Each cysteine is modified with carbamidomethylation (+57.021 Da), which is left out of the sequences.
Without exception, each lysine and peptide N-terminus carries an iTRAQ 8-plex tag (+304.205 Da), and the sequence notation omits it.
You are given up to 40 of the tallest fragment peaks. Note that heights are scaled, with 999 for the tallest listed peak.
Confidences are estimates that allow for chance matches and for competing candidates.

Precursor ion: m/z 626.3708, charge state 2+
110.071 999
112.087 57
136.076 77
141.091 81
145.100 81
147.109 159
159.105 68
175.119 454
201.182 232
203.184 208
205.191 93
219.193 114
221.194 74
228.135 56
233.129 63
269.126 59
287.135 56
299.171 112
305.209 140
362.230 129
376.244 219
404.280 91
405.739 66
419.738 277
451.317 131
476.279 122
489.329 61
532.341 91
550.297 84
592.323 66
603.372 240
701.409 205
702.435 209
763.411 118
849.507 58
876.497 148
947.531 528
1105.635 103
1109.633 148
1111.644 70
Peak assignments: 175.12 (y1+ +R), 550.30 (y4+ +FVE), 763.41 (y6+ +NV), 876.50 (y7+ +L), 376.24 (b1+ +A), 489.33 (b2+ +L), 603.37 (b3+ +N), 702.44 (b4+ +V), 849.51 (b5+ +F), 287.14 (y2-NH3+), 112.09 (R-NH3 immonium), 305.21 (whole tag)
Candidate: ALNVFVER (very strong, 99%)
Mods: only the fixed ones
Chemical formula: C50[13C]7H94N15[15N]O15
Monoisotopic mass: 1250.7290 Da
Measured neutral mass: 1250.727 Da
Order not shown by the fragments: V6-E7

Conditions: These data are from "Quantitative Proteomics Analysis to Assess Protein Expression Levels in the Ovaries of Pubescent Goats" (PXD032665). Origin (species): Capra hircus. Conditions of this sample: strain: Anhui white goat; material: ovary; itraq mix: prepubertal and pubertal ovaries. Enzyme: trypsin. MS/MS acquired on Q Exactive HF.